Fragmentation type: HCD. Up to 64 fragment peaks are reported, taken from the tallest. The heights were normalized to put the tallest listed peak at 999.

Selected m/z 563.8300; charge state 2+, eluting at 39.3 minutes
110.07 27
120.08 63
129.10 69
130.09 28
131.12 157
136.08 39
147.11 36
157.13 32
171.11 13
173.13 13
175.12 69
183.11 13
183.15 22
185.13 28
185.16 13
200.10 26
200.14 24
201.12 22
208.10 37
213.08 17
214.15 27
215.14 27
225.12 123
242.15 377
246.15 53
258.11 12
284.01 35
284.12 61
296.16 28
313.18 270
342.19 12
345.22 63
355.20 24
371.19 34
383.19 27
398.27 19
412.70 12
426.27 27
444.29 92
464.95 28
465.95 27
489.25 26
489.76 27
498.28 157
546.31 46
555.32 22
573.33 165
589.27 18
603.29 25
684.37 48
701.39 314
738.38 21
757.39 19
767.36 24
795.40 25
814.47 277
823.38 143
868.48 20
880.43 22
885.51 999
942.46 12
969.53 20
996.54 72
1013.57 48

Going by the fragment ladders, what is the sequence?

Converting the precursor at m/z 563.8300 (2+) to neutral mass gives 1125.645 Da.

Start at 19.018 (water plus a proton) and follow the y series from the C-terminus:
y1 175.12: +156.10 = R
y2 246.15: +71.03 = A
y3 345.22: +99.07 = V
y4 444.29: +99.07 = V
y5 573.33: +129.04 = E
y6 701.39: +128.06 = Q
y7 814.47: +113.08 = L/I
y8 885.51: +71.04 = A
y9 1013.57: +128.06 = Q
Subtract the last y ion from the whole peptide (MH+): 113.08 = L/I

From the N-terminus, the b series, with one proton (1.007) as its origin:
b2 242.15: +241.14 = maybe L/I + Q; order not shown
b3 313.18: +71.03 = A
b4 426.27: +113.09 = L/I

The matched sequence, IQALQEVVAR, has a theoretical mass of 1125.651 Da. Caveat: nothing in these steps tells L from I.

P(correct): 99%
Interpreted peaks: 157.13 [AL-CO internal]; 171.11 [VA internal]; 175.12 [y1]; 185.13 [AL internal]; 200.10 [QA internal]; 214.15 [a2]; 225.12 [b2-NH3]; 242.15 [b2]; 246.15 [y2]; 258.11 [QE internal]; 296.16 [b3-NH3]; 313.18 [b3]; 342.19 [y6-H2O²⁺]; 345.22 [y3]; 371.19 [LQE internal]; 398.27 [a4]; 426.27 [b4]; 444.29 [y4]; 498.28 [y9-H2O²⁺]; 555.32 [precursor-NH3²⁺]; 573.33 [y5]; 684.37 [y6-NH3]; 701.39 [y6]; 814.47 [y7]; 868.48 [y8-NH3]; 885.51 [y8]; 996.54 [y9-NH3]; 1013.57 [y9]